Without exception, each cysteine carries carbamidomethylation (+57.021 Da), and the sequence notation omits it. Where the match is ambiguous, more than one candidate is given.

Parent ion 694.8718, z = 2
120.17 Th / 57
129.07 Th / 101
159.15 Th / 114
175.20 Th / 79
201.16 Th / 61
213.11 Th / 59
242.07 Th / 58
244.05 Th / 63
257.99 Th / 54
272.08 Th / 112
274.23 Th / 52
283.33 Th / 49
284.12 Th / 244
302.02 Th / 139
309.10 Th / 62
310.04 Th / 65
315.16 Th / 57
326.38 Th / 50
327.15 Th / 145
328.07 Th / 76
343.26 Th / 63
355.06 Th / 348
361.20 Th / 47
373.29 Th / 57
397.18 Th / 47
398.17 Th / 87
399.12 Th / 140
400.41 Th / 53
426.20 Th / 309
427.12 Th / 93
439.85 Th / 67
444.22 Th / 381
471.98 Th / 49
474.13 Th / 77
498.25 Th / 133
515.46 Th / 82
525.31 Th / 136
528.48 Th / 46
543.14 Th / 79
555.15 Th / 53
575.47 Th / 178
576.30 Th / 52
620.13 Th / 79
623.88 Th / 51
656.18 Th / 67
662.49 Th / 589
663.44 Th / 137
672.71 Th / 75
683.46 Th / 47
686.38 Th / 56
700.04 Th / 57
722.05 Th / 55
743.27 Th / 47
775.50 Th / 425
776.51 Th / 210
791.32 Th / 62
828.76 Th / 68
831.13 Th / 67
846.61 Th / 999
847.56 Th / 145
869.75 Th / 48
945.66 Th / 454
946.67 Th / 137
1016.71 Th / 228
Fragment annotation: 846.61 -> y8, 662.49 -> y6, 945.66 -> y9, 775.50 -> y7, 444.22 -> b5, 355.06 -> b4-H2O, 426.20 -> b5-H2O, 284.12 -> b3-H2O, 1016.71 -> y10, 776.51 -> y7 iso1, 575.47 -> y5, 847.56 -> y8 iso1, 302.02 -> b3, 946.67 -> y9 iso1, 663.44 -> y6 iso1, 525.31 -> b6-H2O, 159.15 -> a2, 427.12 -> b5-H2O iso1, 515.46 -> a6, 175.20 -> y1, 343.26 -> y3-H2O, 373.29 -> b4, 576.30 -> y5 iso1, 361.20 -> y3
Putative peptide: EGDAAVALSTLSVR
Probability correct: 99%
Modified residues: none
Molecular formula: C58H101N17O22
Theoretical neutral mass: 1387.7307 Da
Mass error: -1.2 ppm
Matched intensity: 67%
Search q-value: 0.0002
Precursor neutral mass: 1387.729 Da
Order taken from the database: E1-D3, T10-L11, S12-V13

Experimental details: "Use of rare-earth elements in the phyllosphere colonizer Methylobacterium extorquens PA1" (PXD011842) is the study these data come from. The origin of the sample is Methylorubrum extorquens PA1. Recorded for this sample: strain: PA1; material: bacterial cells. Digest: trypsin. Fragment spectra were generated by HCD and measured on Orbitrap Fusion. Low-resolution MS/MS; allow 0.5 m/z on fragment masses.